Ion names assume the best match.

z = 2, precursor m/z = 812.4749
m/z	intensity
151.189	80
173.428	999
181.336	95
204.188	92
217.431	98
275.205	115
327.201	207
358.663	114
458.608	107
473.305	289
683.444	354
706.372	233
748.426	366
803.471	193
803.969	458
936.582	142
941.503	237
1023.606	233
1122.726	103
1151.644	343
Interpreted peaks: {"803.969": "parent-NH3++", "748.426": "y15++", "683.444": "y6+", "1151.644": "b12+", "473.305": "y4+", "941.503": "b10+", "1023.606": "y10+", "327.201": "PTK internal", "803.471": "parent-H2O++", "936.582": "y9+", "275.205": "y2+"}
Candidates: {"KTGSQVSGPVPLPTKK": "probable"}
Modified residues: none; Molecular formula: C72H126N20O22; Monoisotopic mass: 1622.9356 Da; Explained intensity: 60%; Bonds covered: 6 of 15; Residues the ladder does not order: T2-V6, G8-V10, P11-L12, P13-T14

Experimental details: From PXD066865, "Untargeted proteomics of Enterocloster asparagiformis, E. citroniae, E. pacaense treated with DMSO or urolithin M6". Recorded for this sample: material: cell lysate; treatment: vehicle (DMSO); time: 4 h. Digestion protease: trypsin. Source instrument: Orbitrap Fusion.